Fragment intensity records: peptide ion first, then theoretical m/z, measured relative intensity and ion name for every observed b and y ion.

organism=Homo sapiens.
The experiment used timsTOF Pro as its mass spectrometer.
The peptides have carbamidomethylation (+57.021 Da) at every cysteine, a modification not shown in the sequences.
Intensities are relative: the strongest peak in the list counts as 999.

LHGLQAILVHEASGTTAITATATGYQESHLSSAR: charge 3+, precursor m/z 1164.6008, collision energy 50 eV
251.150 785 b2
267.156 410 y5(2+)
308.172 830 b3
420.220 589 y4
421.256 366 b4
473.298 660 b9(2+)
533.304 518 y5
549.314 214 b5
617.794 500 y11(2+)
620.352 731 b6
668.318 580 y12(2+)
670.363 303 y6
685.383 678 b13(2+)
733.436 232 b7
754.360 500 y14(2+)
757.395 892 y7
840.403 392 y16(2+)
846.520 187 b8
886.438 598 y8
907.002 392 b18(2+)
945.588 187 b9
957.526 999 b19(2+)
993.044 535 b20(2+)
1043.568 268 b21(2+)
1105.538 428 y22(2+)
1129.611 553 b23(2+)
1141.056 401 y23(2+)
1177.560 366 y10
1211.690 89 b11
1234.581 285 y11
1239.653 437 b25(2+)
1303.682 330 b26(2+)
1335.629 339 y12
1368.204 544 b27(2+)
1380.183 616 y27(2+)
1406.666 241 y13
1426.780 232 b14
1507.714 455 y14
1536.791 98 b30(2+)

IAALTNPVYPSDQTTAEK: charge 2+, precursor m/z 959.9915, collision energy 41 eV
256.166 570 b3
276.155 464 y2
347.193 514 y3
369.250 317 b4
448.240 366 y4
470.297 331 b5
549.288 352 y5
584.340 999 b6
677.346 352 y6
681.393 401 b7
780.461 394 b8
792.373 281 y7
943.525 436 b9
976.458 872 y9
1127.609 169 b11
1139.521 387 y10
1238.590 183 y11
1335.643 676 y12
1370.695 302 b13
1449.686 141 y13
1550.733 176 y14
1663.817 183 y15

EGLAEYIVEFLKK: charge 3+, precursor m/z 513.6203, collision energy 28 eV
371.193 582 b4
382.239 626 y6(2+)
500.235 527 b5
535.360 626 y4
620.353 834 y10(2+)
664.403 999 y5
676.895 329 y11(2+)
763.471 505 y6
876.555 395 y7
1039.619 121 y8

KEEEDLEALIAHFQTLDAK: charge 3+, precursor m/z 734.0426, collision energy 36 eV
218.150 447 y2
333.177 411 y3
387.187 241 b3
437.195 223 b7(2+)
472.714 576 b8(2+)
480.251 500 y8(2+)
515.769 482 y9(2+)
516.230 153 b4
547.309 429 y5
572.311 605 y10(2+)
621.317 417 b11(2+)
628.854 482 y11(2+)
631.257 558 b5
675.367 441 y6
689.846 323 b12(2+)
744.341 241 b6
785.435 165 y14(2+)
822.436 411 y7
842.949 247 y15(2+)
873.384 382 b7
877.933 288 b15(2+)
907.470 270 y16(2+)
944.421 999 b8
959.495 241 y8
971.991 376 y17(2+)
991.989 535 b17(2+)
1027.507 282 b18(2+)
1030.532 482 y9
1036.513 452 y18(2+)
1057.505 147 b9
1143.616 311 y10
1170.589 206 b10
1241.626 212 b11
1256.700 165 y11

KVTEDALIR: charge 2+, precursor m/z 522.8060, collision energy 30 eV
288.203 218 y2
329.218 214 b3
458.261 174 b4
472.324 729 y4
573.288 464 b5
587.351 432 y5
716.394 305 y6
757.409 226 b7
817.441 999 y7
870.493 103 b8
916.510 460 y8